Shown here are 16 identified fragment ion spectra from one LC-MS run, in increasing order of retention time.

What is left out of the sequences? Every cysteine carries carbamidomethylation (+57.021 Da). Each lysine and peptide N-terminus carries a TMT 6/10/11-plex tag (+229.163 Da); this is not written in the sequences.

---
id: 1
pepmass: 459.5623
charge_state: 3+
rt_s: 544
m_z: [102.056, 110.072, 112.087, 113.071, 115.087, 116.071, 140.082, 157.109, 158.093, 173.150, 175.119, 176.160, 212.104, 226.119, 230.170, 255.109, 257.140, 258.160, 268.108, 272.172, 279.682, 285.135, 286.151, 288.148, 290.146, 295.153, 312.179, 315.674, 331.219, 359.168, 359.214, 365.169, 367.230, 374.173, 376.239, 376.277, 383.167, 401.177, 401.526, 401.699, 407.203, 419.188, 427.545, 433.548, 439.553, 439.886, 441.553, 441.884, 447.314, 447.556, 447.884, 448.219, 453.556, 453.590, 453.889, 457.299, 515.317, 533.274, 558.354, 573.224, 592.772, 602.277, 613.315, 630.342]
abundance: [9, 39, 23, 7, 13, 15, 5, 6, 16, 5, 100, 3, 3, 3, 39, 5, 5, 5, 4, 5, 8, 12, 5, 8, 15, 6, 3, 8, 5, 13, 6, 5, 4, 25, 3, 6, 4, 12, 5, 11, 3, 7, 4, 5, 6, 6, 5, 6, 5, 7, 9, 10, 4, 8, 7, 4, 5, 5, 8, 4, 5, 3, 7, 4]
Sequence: ERDGDREDR - 0.99
Annotated peaks:
102.056,imm(E)
112.087,imm(R-NH3)
157.109,y1-H2O
158.093,y1-NH3
175.119,y1
230.170,cleaved tag
258.160,b2++
286.151,internal RE
288.148,y4++
290.146,y2
315.674,b3++
331.219,a1
359.214,b1
365.169,y6-H2O++
374.173,y6++
401.177,y3-H2O
401.699,b5++
419.188,y3
453.556,precursor-H2O+++
453.889,precursor-NH3+++
515.317,b2
613.315,b3-NH3
630.342,b3

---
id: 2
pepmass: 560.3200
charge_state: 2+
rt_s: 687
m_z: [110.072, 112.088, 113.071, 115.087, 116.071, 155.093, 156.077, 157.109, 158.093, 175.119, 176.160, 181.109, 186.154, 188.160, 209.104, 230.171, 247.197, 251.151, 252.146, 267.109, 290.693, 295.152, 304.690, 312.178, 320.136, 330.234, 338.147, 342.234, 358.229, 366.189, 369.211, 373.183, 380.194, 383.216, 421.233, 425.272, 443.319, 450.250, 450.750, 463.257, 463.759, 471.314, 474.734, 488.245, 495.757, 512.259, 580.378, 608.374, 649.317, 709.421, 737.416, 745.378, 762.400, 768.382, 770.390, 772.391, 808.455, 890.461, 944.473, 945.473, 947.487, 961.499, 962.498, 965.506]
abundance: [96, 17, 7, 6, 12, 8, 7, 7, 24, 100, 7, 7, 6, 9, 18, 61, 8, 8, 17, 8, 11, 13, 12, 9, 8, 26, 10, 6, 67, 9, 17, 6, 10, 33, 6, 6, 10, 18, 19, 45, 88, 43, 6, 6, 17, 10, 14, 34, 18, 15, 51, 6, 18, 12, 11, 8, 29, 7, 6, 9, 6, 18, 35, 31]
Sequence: QLHEAHR - 0.90
Annotated peaks:
110.072,imm(H)
112.088,imm(R-NH3)
157.109,y1-H2O
158.093,y1-NH3
175.119,y1
181.109,internal AH-CO
209.104,internal AH
230.171,cleaved tag
251.151,internal LH
267.109,internal HE
295.152,y2-NH3
312.178,y2
320.136,internal HEA-H2O
330.234,a1
338.147,internal HEA
358.229,b1
366.189,y3-NH3
369.211,b4++
380.194,internal LHE
383.216,y3
443.319,a2
471.314,b2
512.259,y4
580.378,a3
608.374,b3
649.317,y5
709.421,a4
737.416,b4
745.378,y6-NH3
762.400,y6
808.455,b5

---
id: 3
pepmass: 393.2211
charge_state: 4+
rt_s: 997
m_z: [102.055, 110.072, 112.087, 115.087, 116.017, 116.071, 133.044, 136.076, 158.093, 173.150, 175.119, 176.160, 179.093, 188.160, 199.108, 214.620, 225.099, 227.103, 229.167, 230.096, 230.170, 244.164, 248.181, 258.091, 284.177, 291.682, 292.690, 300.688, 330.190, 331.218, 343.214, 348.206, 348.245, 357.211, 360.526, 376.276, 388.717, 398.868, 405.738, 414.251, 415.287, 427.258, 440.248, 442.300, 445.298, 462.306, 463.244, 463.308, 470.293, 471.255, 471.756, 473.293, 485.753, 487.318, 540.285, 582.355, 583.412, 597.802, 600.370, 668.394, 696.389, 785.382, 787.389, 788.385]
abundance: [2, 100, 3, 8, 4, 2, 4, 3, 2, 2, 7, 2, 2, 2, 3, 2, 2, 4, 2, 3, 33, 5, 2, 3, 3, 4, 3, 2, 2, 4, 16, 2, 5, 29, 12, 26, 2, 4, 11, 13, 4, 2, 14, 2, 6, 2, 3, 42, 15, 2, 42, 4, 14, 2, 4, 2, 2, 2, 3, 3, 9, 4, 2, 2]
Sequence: TRPEPCHSK - 0.99
Annotated peaks:
102.055,imm(E)
110.072,imm(H)
112.087,imm(R-NH3)
133.044,imm(C(cam))
199.108,internal PE-CO
225.099,internal HS
227.103,internal PE
230.096,internal PC-CO
230.170,cleaved tag
244.164,b2++
258.091,internal PC
284.177,b3-NH3++
291.682,y3-H2O++
292.690,b3++
300.688,y3++
331.218,b1
348.206,b4-H2O++
357.211,b4++
376.276,y1
388.717,precursor-H2O++++
398.868,b8+++
405.738,b5++
445.298,y2-H2O
463.308,y2
470.293,b2-NH3
485.753,b6++
487.318,b2
582.355,y3-H2O
597.802,b8++
600.370,y3
696.389,b4-NH3

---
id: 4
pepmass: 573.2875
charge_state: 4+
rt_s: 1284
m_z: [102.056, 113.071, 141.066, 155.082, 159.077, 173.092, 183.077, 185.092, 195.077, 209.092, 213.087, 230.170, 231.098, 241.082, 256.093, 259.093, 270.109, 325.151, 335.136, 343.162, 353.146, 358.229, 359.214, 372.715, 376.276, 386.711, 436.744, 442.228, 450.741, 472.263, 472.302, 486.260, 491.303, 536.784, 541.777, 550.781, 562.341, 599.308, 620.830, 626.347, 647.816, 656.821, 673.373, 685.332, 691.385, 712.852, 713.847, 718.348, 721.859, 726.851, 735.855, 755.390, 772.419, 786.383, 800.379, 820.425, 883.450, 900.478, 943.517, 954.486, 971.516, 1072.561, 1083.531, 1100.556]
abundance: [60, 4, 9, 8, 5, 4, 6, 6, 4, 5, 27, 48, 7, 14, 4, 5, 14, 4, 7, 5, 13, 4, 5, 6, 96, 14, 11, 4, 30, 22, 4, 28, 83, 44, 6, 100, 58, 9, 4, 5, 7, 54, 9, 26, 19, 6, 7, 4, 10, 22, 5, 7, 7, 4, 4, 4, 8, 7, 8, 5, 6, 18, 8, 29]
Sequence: QREEQAEPDGTEEADK - 0.99
Annotated peaks:
102.056,imm(E)
141.066,internal GT-H2O
159.077,internal GT
185.092,internal PD-CO
213.087,internal PD
230.170,cleaved tag
231.098,internal TE
241.082,internal EE-H2O
259.093,internal EE
270.109,internal PDG
358.229,b1
376.276,y1
386.711,b4++
442.228,b5-NH3++
450.741,b5++
486.260,b6++
491.303,y2
541.777,b7-H2O++
550.781,b7++
562.341,y3
599.308,b8++
626.347,b3-NH3
647.816,b9-H2O++
656.821,b9++
673.373,y4-H2O
685.332,b10++
691.385,y4
726.851,b11-H2O++
735.855,b11++
755.390,b4-NH3
772.419,b4
800.379,b12++
820.425,y5
883.450,b5-NH3
900.478,b5
943.517,a6
954.486,b6-NH3
971.516,b6
1072.561,a7
1083.531,b7-NH3
1100.556,b7

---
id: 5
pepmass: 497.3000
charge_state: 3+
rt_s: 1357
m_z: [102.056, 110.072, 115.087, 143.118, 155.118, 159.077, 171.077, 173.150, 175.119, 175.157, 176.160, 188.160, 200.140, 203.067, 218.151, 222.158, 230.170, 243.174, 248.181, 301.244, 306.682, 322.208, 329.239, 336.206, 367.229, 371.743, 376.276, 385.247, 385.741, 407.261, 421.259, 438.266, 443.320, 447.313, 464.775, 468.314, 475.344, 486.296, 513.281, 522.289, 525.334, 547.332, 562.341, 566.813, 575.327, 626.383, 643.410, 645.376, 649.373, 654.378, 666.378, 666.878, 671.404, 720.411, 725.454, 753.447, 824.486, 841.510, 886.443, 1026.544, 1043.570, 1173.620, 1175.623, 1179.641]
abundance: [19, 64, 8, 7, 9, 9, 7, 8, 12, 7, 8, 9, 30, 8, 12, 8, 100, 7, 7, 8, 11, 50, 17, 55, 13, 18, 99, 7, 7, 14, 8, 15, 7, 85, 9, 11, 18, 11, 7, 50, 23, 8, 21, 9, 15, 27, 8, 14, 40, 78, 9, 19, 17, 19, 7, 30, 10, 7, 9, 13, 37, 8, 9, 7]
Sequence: VRGEVASDAK - 0.99
Annotated peaks:
102.056,imm(E)
159.077,internal AS
203.067,internal SD
230.170,cleaved tag
243.174,b2++
301.244,a1
329.239,b1
336.206,b4++
376.276,y1
385.741,b5++
421.259,b6++
447.313,y2
464.775,b7++
468.314,b2-NH3
513.281,b8-H2O++
522.289,b8++
525.334,b3-NH3
562.341,y3
643.410,a4
649.373,y4
654.378,b4-NH3
671.404,b4
720.411,y5
753.447,b5-NH3
824.486,b6-NH3
841.510,b6
1026.544,b8-NH3
1043.570,b8

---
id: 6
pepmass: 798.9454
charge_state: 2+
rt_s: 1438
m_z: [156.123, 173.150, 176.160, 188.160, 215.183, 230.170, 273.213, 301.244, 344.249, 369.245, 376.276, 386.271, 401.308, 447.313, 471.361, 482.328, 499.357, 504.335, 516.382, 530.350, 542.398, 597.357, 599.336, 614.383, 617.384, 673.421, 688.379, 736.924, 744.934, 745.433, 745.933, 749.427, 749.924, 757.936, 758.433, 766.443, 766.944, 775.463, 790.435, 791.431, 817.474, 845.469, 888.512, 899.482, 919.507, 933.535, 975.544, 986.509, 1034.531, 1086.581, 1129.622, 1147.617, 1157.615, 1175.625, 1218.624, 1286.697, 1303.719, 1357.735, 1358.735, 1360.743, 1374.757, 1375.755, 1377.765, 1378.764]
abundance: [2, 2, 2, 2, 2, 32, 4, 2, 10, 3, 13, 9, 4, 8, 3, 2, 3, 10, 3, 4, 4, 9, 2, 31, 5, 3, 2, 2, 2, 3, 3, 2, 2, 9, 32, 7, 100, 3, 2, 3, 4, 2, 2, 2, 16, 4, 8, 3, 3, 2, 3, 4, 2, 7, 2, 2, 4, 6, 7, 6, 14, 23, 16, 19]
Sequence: RLDSGSASM[Oxidation]AK - 0.99
Annotated peaks:
230.170,cleaved tag
376.276,y1
386.271,b1
447.313,y2
471.361,a2
482.328,b2-NH3
499.357,b2
530.350,y3-CH4SO
597.357,b3-NH3
614.383,b3
617.384,y4-CH4SO
758.433,b5
766.944,precursor-CH4SO++
790.435,precursor-NH3++
817.474,a6
845.469,b6
899.482,b7-NH3
919.507,y8-CH4SO
986.509,b8-NH3
1034.531,y9-CH4SO
1086.581,b9-CH4SO
1147.617,y10-CH4SO
1157.615,b10-CH4SO

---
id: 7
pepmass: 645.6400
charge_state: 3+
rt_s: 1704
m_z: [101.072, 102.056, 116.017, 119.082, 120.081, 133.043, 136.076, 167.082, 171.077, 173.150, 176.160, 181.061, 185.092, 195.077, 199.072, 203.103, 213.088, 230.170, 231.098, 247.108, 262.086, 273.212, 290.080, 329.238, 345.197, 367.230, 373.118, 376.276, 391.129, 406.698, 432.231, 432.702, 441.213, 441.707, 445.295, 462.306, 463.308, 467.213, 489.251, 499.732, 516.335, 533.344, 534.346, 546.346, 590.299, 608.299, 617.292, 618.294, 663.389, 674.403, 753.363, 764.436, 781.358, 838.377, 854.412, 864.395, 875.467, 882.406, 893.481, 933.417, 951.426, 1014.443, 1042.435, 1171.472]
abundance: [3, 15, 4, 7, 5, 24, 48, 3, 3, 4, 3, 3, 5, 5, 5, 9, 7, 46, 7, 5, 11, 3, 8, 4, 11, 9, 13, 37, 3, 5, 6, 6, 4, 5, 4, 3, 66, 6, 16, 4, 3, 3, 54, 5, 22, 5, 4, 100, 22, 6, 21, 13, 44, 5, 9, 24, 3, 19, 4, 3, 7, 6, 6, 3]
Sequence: DSGEYTCETEASK - 0.99
Annotated peaks:
102.056,imm(E)
133.043,imm(C(cam))
136.076,imm(Y)
203.103,internal ET-CO
213.088,internal ET-H2O
230.170,cleaved tag
231.098,internal ET
262.086,internal TC
290.080,internal CE
345.197,b1
373.118,internal TCE-H2O
376.276,y1
391.129,internal TCE
432.231,b2
445.295,y2-H2O
463.308,y2
489.251,b3
516.335,y3-H2O
534.346,y3
590.299,a4
618.294,b4
663.389,y4
753.363,a5
764.436,y5
781.358,b5
854.412,a6
864.395,b6-H2O
875.467,y6-H2O
882.406,b6
893.481,y6
1014.443,a7
1042.435,b7
1171.472,b8

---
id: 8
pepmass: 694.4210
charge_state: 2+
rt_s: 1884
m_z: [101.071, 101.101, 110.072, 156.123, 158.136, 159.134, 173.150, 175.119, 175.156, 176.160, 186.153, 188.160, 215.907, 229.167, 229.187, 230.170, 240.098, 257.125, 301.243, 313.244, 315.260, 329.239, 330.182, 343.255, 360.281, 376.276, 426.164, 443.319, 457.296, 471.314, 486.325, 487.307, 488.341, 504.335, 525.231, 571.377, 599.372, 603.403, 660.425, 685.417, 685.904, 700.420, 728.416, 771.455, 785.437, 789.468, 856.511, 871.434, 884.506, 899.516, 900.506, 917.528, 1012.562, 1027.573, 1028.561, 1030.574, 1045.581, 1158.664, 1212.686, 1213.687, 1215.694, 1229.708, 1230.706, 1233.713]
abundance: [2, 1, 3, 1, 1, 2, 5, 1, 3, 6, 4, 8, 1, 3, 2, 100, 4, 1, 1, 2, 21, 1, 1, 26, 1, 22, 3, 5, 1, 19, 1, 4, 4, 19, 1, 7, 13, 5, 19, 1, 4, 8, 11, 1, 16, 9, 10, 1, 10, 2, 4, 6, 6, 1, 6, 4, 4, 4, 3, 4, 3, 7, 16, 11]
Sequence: LQQEGVQK - 0.99
Annotated peaks:
101.071,imm(Q)
230.170,cleaved tag
257.125,internal QQ
315.260,a1
343.255,b1
376.276,y1
443.319,a2
471.314,b2
486.325,y2-H2O
487.307,y2-NH3
504.335,y2
571.377,a3
599.372,b3
603.403,y3
660.425,y4
685.417,precursor-H2O++
685.904,precursor-NH3++
700.420,a4
728.416,b4
771.455,y5-H2O
785.437,b5
789.468,y5
856.511,a6
884.506,b6
899.516,y6-H2O
900.506,y6-NH3
917.528,y6
1012.562,b7
1027.573,y7-H2O
1028.561,y7-NH3
1045.581,y7

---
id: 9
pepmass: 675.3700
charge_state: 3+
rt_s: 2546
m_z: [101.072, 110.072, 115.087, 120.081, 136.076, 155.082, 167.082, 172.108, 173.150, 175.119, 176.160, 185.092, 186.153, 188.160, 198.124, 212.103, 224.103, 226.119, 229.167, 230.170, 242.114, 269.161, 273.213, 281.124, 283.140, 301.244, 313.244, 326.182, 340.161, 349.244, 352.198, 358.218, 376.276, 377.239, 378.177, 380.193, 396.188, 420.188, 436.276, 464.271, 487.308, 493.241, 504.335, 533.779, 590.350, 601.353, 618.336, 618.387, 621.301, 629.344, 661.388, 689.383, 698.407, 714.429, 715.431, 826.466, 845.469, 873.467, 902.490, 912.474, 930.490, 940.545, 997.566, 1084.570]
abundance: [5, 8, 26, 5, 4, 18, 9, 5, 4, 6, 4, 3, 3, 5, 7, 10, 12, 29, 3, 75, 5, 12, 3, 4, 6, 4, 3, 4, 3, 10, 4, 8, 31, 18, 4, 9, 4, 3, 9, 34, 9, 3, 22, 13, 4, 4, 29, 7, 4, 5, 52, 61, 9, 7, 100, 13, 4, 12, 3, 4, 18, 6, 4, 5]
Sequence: FSPGAPSGPGPQPNQK - 0.99
Annotated peaks:
101.072,imm(Q)
120.081,imm(F)
155.082,internal PG
167.082,internal SP-H2O
185.092,internal SP
198.124,internal PQ-CO
212.103,internal PN
224.103,internal SPG-H2O
226.119,internal PQ
230.170,cleaved tag
242.114,internal SPG
283.140,internal GPQ
340.161,internal QPN
349.244,a1
358.218,y4++
376.276,y1
377.239,b1
380.193,internal PGPQ
396.188,internal PSGPG
436.276,a2
464.271,b2
487.308,y2-NH3
493.241,internal PSGPGP
504.335,y2
601.353,y3-NH3
661.388,a5
689.383,b5
698.407,y4-NH3
715.431,y4
826.466,y5-NH3
845.469,a7
873.467,b7
902.490,a8
912.474,b8-H2O
930.490,b8
940.545,y6
997.566,y7
1084.570,b10

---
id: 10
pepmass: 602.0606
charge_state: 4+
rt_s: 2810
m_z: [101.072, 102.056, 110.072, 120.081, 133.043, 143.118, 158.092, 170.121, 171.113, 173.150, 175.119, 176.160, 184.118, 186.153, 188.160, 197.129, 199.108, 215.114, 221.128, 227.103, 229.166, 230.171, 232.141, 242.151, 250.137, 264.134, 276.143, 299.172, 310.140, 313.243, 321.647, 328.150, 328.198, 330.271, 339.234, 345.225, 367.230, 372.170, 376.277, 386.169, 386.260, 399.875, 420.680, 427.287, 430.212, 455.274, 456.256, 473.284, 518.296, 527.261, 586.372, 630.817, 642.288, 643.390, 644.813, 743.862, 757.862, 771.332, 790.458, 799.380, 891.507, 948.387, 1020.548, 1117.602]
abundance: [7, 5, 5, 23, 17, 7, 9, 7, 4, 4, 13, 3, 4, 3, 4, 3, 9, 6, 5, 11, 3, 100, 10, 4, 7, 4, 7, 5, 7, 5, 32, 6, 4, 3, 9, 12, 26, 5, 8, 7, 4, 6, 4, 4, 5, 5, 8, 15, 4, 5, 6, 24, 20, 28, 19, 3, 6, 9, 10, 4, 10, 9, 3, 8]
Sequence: HCDECKPETFGLQLGR - 0.99
Annotated peaks:
101.072,imm(Q)
102.056,imm(E)
110.072,imm(H)
120.081,imm(F)
133.043,imm(C(cam))
143.118,internal GL-CO
158.092,y1-NH3
171.113,internal GL
175.119,y1
184.118,b1++
199.108,internal PE-CO
215.114,y2-NH3
227.103,internal PE
230.171,cleaved tag
232.141,y2
242.151,internal LQ
264.134,b2++
299.172,internal GLQ
310.140,internal PET-H2O
321.647,b3++
328.150,internal PET
328.198,y3-NH3
339.234,a1
345.225,y3
367.230,b1
386.169,b4++
430.212,b6+++
455.274,y4-H2O
456.256,y4-NH3
473.284,y4
518.296,internal CK
527.261,b2
586.372,y5
642.288,b3
643.390,y6
644.813,b6++
757.862,b8++
771.332,b4
790.458,y7
799.380,b9-H2O++
891.507,y8
1020.548,y9
1117.602,y10

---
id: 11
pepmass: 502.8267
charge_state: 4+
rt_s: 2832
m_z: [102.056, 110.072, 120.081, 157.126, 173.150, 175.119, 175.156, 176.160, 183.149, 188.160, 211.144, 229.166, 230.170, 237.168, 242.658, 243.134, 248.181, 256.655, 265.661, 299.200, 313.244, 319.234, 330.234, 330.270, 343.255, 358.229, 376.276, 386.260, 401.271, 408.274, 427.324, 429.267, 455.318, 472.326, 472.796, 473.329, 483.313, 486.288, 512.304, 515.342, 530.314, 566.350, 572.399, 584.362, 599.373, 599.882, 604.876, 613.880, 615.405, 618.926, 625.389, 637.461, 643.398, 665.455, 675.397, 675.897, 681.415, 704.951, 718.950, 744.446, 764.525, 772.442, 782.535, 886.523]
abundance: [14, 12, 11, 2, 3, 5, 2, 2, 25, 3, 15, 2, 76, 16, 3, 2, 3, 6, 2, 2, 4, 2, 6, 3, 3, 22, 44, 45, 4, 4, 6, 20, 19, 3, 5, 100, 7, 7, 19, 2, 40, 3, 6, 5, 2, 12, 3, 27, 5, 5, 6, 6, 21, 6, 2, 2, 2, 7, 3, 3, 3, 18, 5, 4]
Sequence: QATLEPKPIVPK - 0.99
Annotated peaks:
102.056,imm(E)
183.149,internal PI-CO
211.144,internal PI
230.170,cleaved tag
237.168,y2++
243.134,internal LE
330.234,a1
358.229,b1
376.276,y1
401.271,a2
429.267,b2
455.318,y2-H2O
473.329,y2
512.304,b3-H2O
530.314,b3
566.350,internal EPK-H2O
572.399,y3
584.362,internal EPK
604.876,b7-H2O++
613.880,b7++
615.405,a4
618.926,y7++
625.389,b4-H2O
643.398,b4
665.455,internal PKPI
681.415,internal EPKP
718.950,b9++
744.446,a5
764.525,internal PKPIV
772.442,b5
782.535,y5

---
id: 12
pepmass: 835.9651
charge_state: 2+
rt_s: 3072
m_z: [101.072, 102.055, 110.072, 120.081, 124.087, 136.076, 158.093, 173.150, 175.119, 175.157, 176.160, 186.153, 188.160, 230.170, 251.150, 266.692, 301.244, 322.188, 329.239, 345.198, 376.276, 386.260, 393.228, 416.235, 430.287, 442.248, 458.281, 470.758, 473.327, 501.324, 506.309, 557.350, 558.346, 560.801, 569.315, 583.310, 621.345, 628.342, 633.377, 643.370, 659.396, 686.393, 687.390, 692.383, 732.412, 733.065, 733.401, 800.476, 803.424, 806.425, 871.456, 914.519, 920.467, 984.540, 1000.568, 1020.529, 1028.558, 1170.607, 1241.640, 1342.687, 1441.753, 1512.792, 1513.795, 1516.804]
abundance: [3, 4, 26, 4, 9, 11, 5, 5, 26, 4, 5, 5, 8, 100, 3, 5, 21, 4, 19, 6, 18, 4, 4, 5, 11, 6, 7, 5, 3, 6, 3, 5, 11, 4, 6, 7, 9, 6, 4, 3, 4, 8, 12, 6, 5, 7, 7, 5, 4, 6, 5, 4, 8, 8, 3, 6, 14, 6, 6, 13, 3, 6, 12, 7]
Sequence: VTAGELGGNHLAFR - 0.99
Annotated peaks:
102.055,imm(E)
110.072,imm(H)
120.081,imm(F)
158.093,y1-NH3
175.119,y1
230.170,cleaved tag
251.150,internal HL
301.244,a1
322.188,y2
329.239,b1
393.228,y3
430.287,b2
473.327,a3
501.324,b3
506.309,y4
558.346,b4
583.310,b10++
643.370,y5
659.396,a5
687.390,b5
800.476,b6
871.456,y8
914.519,b8
984.540,y9
1000.568,a9
1028.558,b9
1170.607,y11
1241.640,y12
1342.687,y13

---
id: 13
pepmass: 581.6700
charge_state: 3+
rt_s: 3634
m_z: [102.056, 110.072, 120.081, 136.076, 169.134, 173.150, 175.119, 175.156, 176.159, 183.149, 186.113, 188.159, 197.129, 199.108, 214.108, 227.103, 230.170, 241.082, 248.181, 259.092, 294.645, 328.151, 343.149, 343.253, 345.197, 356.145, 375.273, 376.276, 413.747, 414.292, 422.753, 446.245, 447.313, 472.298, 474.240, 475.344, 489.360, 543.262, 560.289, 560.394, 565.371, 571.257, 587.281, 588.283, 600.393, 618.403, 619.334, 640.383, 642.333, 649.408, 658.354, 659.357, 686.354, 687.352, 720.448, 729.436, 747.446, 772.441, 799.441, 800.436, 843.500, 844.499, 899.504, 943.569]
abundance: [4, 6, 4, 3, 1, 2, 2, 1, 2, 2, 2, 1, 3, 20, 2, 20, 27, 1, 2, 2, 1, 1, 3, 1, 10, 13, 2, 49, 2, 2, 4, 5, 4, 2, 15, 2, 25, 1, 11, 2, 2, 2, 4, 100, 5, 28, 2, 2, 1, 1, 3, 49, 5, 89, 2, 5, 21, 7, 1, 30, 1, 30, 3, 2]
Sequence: DENVIVPEEIK - 0.99
Annotated peaks:
102.056,imm(E)
169.134,internal VP-CO
197.129,internal VP
199.108,internal PE-CO
227.103,internal PE
230.170,cleaved tag
241.082,internal EE-H2O
259.092,internal EE
345.197,b1
356.145,internal PEE
376.276,y1
413.747,y5-H2O++
422.753,y5++
446.245,a2
474.240,b2
489.360,y2
560.289,a3
571.257,b3-NH3
588.283,b3
600.393,y3-H2O
618.403,y3
659.357,a4
687.352,b4
729.436,y4-H2O
747.446,y4
772.441,a5
800.436,b5
844.499,y5
899.504,b6
943.569,y6

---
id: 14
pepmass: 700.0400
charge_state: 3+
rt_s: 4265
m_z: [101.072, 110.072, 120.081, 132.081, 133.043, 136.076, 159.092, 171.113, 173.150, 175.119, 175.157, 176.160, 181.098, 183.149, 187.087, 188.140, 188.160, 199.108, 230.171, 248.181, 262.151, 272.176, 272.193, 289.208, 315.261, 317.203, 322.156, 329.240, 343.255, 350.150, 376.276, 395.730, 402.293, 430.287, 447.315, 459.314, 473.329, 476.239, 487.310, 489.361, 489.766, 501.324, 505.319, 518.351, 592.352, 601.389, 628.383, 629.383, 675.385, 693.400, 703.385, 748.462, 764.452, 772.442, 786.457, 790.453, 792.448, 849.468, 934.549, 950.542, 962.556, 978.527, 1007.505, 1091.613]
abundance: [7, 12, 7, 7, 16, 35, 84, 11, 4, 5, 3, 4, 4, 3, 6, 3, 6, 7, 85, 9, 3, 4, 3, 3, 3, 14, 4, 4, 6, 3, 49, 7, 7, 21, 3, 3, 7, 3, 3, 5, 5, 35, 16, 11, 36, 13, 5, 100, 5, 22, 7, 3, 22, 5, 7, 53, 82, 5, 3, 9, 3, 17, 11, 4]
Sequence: SIAQYWLGCPTSEK - 0.99
Annotated peaks:
101.072,imm(Q)
133.043,imm(C(cam))
136.076,imm(Y)
159.092,imm(W)
171.113,internal LG
181.098,internal PT-H2O
199.108,internal PT
230.171,cleaved tag
289.208,a1
317.203,b1
322.156,internal YW-CO
350.150,internal YW
376.276,y1
395.730,y5++
402.293,a2
430.287,b2
473.329,a3
487.310,y2-H2O
501.324,b3
505.319,y2
592.352,y3
601.389,a4
629.383,b4
675.385,y4-H2O
693.400,y4
764.452,a5
772.442,y5-H2O
790.453,y5
792.448,b5
978.527,b6
1007.505,y7
1091.613,b7

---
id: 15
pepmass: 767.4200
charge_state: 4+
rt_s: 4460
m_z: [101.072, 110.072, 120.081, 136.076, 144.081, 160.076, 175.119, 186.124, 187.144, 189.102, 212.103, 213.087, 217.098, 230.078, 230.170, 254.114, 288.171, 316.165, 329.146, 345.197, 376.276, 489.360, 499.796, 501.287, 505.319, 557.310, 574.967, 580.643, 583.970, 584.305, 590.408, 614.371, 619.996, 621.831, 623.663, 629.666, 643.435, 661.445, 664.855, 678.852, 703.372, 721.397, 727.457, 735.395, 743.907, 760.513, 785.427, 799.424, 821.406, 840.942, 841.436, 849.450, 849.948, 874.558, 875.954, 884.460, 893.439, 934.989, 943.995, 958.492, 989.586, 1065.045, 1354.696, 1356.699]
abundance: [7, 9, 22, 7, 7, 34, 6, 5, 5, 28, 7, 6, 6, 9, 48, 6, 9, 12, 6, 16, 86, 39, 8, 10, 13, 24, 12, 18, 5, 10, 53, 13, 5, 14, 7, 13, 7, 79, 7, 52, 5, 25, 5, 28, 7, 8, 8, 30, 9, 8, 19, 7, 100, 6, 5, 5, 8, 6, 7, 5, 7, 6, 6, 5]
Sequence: DGVLLRDDENLQM[Oxidation]SFVDNVATLK - 0.90
Annotated peaks:
101.072,imm(Q)
120.081,imm(F)
230.078,internal DN
230.170,cleaved tag
329.146,internal VDN
345.197,b1
376.276,y1
489.360,y2
499.796,b7++
501.287,b3
557.310,b8++
590.408,y3
614.371,b4
621.831,b9++
643.435,y4-H2O
661.445,y4
678.852,b10++
727.457,b5
735.395,b11++
760.513,y5
799.424,b12++
874.558,y6
989.586,y7
1356.699,b10

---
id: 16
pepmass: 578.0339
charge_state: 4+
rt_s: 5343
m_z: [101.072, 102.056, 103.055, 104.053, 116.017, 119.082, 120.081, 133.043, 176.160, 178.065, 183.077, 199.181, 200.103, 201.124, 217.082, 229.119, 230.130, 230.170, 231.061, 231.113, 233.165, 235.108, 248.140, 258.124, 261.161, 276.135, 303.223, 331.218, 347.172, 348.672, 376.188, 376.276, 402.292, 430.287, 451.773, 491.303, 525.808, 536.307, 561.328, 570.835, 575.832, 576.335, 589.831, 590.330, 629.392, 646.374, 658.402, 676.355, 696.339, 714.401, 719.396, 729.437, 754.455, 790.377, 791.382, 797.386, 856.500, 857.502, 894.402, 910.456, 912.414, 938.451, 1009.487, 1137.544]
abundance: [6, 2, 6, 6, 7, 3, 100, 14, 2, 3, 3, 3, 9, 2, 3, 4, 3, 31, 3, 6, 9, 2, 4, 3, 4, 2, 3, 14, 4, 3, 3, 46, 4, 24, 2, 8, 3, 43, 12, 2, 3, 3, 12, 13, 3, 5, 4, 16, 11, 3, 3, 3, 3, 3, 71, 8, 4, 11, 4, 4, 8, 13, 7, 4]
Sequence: TVMDDFAQFLDTCCK - 0.99
Annotated peaks:
101.072,imm(Q)
104.053,imm(M)
120.081,imm(F)
133.043,imm(C(cam))
200.103,internal AQ
201.124,internal LD-CO
217.082,internal DT
229.119,internal LD
230.170,cleaved tag
231.061,internal DD
233.165,internal FL-CO
248.140,internal QF-CO
261.161,internal FL
276.135,internal QF
303.223,a1
331.218,b1
347.172,internal FAQ
348.672,y3++
376.188,internal FLD
376.276,y1
402.292,a2
430.287,b2
536.307,y2
561.328,b3
676.355,b4
696.339,y3
791.382,b5
797.386,y4
894.402,y5-H2O
910.456,a6
912.414,y5
938.451,b6
1009.487,b7
1137.544,b8

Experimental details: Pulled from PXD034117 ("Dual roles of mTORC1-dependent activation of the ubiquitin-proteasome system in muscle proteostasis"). In terms of species, the sample is from Mus musculus. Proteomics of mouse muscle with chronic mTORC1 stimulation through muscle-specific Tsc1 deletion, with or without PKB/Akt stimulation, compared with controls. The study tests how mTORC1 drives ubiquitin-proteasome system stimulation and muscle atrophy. Sample details: material: skeletal muscle. The protein sample was treated with trypsin for digestion. Acquired on Q Exactive HF.